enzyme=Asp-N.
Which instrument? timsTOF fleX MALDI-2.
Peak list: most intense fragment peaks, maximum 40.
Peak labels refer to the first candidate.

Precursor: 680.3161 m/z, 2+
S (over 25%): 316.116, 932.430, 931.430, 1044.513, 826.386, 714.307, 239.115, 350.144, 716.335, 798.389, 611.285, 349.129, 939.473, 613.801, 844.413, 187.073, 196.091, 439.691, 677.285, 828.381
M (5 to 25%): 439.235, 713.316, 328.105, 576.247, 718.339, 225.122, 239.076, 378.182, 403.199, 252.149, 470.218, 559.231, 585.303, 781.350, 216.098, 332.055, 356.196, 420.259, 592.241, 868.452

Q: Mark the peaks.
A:
356.196: y3
585.303: y5
716.335: y6
844.413: y7
931.430: y8
1044.513: y9
187.073: b2
316.116: b3
439.235: y4-18
826.386: y7-18
613.801: y11-18^2

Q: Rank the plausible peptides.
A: DAELSQMQTHIS - confident

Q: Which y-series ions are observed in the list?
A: y3, y5, y6, y7, y8 and y9.